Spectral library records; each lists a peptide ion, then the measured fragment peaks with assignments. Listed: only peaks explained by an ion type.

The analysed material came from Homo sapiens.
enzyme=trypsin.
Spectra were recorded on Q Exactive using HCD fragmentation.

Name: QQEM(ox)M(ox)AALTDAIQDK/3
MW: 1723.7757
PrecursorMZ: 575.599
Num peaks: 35
101.071 27 a1
101.107 9 K immonium
102.055 11 E immonium
129.102 100 y1-H2O
130.086 30 y1-NH3
147.112 52 y1
240.096 29 b2-NH3
257.124 14 b2
262.137 44 y2
288.117 43 int(TDA)
357.173 10 int(IQD)
369.137 15 b3-NH3
372.187 44 y3-H2O
373.167 43 y3-NH3
386.166 11 b3
390.196 38 y3
401.201 25 int(ALTD)
503.280 52 y4
515.187 25 b4-H2O
516.174 28 b4-NH3
533.201 62 b4
662.227 18 b5-H2O
663.208 30 b5-NH3
680.236 41 b5
689.344 62 y6
733.262 16 b6-H2O
734.253 25 b6-NH3
751.273 38 b6
790.393 99 y7
804.296 19 b7-H2O
805.288 11 b7-NH3
822.303 24 b7
885.460 11 y8-H2O
903.473 54 y8
974.508 19 y9
Probability: 0.99

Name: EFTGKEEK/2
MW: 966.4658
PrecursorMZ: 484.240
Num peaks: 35
101.108 3 K immonium
102.055 20 a1
120.081 71 F immonium
129.102 100 y1-H2O
130.086 40 y1-NH3
131.081 3 int(TG-CO)
147.112 57 y1
159.076 9 int(TG)
186.123 21 int(GK)
249.122 96 a2
258.144 37 y2-H2O
259.107 12 b2-H2O
276.154 22 y2
277.117 9 b2
287.170 14 int(TGK)
295.659 5 y5^2
297.155 7 int(GKE-H2O)
315.167 8 int(GKE)
337.178 11 y6-H2O^2
337.674 5 y6-NH3^2
346.183 30 y6^2
360.152 10 b3-H2O
387.187 20 y3-H2O
405.197 10 y3
416.212 15 int(TGKE)
419.718 13 y7^2
444.208 9 int(GKEE)
475.233 54 prec-H2O^2
533.291 10 y4
590.312 44 y5
673.348 7 y6-H2O
674.316 12 b6-H2O
691.359 62 y6
803.354 7 b7-H2O
838.424 4 y7
Probability: 0.99